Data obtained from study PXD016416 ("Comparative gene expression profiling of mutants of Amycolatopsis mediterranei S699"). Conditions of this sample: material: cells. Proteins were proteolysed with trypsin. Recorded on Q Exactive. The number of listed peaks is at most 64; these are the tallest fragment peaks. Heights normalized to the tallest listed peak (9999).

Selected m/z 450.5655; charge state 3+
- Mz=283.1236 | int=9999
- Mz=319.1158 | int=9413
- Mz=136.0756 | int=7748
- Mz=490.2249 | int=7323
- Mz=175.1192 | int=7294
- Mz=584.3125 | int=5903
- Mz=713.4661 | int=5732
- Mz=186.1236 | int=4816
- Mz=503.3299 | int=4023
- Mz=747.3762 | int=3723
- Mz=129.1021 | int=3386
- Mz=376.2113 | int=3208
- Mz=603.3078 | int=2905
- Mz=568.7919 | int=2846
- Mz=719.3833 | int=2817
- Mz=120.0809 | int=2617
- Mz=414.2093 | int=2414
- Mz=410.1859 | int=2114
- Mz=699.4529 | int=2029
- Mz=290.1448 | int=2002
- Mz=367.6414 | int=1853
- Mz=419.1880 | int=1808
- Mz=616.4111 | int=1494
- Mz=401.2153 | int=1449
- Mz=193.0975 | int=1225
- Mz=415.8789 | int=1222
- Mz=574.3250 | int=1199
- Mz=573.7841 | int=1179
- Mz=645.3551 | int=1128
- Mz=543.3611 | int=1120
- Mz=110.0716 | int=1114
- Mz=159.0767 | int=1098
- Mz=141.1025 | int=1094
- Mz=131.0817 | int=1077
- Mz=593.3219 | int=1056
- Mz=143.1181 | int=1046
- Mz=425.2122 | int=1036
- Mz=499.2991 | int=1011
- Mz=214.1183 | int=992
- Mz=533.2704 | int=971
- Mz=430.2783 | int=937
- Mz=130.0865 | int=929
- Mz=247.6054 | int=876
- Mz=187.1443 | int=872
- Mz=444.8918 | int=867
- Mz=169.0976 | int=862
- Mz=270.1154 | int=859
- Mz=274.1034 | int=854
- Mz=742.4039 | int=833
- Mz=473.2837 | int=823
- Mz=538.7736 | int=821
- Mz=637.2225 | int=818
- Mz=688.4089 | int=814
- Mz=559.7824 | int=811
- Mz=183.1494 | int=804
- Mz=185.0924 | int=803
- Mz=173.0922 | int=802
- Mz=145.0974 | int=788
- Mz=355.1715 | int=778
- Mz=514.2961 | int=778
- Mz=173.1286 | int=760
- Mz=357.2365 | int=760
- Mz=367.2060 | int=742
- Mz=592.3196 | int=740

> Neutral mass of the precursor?
From (m/z − 1.00728) × 3 we get 1348.675 Da.

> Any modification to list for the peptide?
No, there is none to report.

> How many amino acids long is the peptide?
A total of 12 residues.

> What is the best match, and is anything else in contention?
REAGIGYIAEDR
Assignment confidence: very strong, 99%

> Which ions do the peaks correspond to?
{"175.12": "y1", "290.14": "y2", "419.19": "y3", "490.22": "y4", "603.31": "y5", "414.21": "b4", "584.31": "b6", "747.38": "b7", "719.38": "a7", "444.89": "parent-17^3", "136.08": "Imm-Y"}

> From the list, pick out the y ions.
y1, y2, y3, y4 and y5.